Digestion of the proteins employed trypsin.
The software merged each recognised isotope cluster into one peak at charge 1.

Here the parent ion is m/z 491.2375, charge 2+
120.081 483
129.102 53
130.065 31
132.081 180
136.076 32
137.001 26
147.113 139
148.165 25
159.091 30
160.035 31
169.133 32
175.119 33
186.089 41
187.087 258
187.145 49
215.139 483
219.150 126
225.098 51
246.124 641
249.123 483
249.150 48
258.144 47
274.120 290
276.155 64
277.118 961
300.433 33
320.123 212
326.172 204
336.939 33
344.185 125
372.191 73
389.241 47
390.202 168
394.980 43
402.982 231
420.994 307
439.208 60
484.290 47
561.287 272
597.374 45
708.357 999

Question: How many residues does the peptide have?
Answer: The peptide has 8 residues.

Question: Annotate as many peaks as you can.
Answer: 120.081 [imm. F], 129.102 [y1-18], 147.113 [y1], 159.091 [imm. W], 246.124 [a2], 258.144 [y2-18], 274.120 [b2], 276.155 [y2], 320.123 [internal FGD], 389.241 [y3], 439.208 [y7-17(2+)], 561.287 [y5], 708.357 [y6]

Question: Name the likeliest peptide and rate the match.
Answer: SWFGDLEK 95%

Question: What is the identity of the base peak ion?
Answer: Ion: y6. m/z: 708.357. Corresponds to the last 6 residues (FGDLEK), charge 1+.

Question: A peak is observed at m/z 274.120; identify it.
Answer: The ion observed at m/z 274.120 is b2. It represents the first 2 residues (SW), charge 1+.